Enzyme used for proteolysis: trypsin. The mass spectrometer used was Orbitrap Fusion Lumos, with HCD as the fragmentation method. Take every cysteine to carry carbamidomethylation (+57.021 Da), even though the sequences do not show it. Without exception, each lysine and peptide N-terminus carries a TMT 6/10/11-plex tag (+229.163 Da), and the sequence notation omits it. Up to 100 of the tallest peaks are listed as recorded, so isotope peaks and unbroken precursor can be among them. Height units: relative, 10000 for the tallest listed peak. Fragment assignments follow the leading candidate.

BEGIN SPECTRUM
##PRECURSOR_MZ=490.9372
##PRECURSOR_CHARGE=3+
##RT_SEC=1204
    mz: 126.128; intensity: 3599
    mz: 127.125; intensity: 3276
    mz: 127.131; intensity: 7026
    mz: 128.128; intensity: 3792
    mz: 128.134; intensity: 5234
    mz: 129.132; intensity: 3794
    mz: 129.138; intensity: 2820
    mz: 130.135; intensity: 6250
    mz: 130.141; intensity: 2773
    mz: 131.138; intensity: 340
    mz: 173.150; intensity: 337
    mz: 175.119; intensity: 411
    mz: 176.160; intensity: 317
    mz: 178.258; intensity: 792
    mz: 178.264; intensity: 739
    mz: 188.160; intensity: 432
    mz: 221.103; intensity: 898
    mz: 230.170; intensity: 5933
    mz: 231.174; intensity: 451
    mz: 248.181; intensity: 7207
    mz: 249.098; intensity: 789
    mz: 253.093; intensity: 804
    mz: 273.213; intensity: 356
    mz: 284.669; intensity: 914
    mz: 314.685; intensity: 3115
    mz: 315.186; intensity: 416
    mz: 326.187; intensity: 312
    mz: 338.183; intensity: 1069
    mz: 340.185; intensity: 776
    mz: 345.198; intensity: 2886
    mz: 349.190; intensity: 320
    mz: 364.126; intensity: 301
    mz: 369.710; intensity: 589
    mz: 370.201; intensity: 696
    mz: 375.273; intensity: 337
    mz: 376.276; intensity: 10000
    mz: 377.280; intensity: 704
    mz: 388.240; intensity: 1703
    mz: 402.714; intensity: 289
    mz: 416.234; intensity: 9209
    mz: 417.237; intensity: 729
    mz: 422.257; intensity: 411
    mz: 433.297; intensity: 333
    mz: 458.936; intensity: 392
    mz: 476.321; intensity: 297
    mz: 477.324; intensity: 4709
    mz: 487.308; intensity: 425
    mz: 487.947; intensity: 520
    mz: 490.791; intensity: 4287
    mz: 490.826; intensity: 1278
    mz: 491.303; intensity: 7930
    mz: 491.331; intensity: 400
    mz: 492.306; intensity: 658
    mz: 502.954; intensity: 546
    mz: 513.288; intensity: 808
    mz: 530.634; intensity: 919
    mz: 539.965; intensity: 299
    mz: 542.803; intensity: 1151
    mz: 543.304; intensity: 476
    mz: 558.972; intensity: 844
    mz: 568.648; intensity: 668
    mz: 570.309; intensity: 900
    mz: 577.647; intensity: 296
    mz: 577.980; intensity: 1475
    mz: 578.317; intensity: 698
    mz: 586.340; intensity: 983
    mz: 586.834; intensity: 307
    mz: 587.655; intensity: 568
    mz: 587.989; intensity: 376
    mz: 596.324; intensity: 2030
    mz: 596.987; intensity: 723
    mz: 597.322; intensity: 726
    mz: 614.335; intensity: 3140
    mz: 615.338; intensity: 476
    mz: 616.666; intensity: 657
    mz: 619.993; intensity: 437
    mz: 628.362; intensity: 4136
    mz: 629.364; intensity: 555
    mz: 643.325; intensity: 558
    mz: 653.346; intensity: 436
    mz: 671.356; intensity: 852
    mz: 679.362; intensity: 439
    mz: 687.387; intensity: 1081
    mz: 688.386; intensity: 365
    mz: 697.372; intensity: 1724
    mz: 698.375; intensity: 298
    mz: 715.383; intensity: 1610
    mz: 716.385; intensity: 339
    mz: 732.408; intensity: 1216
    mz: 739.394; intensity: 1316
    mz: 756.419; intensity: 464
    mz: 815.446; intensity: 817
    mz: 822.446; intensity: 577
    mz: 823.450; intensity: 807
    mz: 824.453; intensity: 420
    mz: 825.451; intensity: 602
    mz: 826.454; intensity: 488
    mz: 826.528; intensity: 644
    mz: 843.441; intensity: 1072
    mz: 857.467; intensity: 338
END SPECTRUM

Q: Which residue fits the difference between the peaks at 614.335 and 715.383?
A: The interval measures 101.048 and matches threonine (T), residue mass 101.048.

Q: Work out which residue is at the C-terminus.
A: Lysine, written K.

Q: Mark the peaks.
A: y1 at 376.276, y3 at 628.362, y3++ at 314.685, y4 at 756.419, y5 at 857.467, b1 at 345.198, b2 at 416.234, b3 at 513.288, b4 at 614.335, b5 at 715.383, b6 at 843.441, y4-NH3 at 739.394, y4-H2O++ at 369.710, y4-NH3++ at 370.201, b4-H2O at 596.324, b5-H2O at 697.372, a2 at 388.240, a4 at 586.340, a5 at 687.387, a6 at 815.446, internal HD at 253.093, whole tag at 230.170, reporter ion at 126.128, reporter ion at 127.125, reporter ion at 127.131, reporter ion at 128.128, reporter ion at 128.134, reporter ion at 129.132, reporter ion at 129.138, reporter ion at 130.135, reporter ion at 130.141, reporter ion at 131.138, whole tag isotope at 231.174, y3++ isotope at 315.186, y1 isotope at 377.280, b2 isotope at 417.237, b4-H2O isotope at 597.322, b4 isotope at 615.338, y3 isotope at 629.364, a5 isotope at 688.386, b5-H2O isotope at 698.375, b5 isotope at 716.385

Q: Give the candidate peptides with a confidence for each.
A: DAPTTQHDK
Probability: 0.99

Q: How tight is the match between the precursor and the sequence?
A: Calculation gives m/z 490.9366, hence an error of +1.2 ppm.

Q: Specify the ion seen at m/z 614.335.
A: The annotation at m/z 614.335 is b4, which stands for the first 4 residues (DAPT), charge 1+.

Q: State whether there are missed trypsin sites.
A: Missed cleavages: none.

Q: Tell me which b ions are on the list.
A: b1, b2, b3, b4, b5 and b6.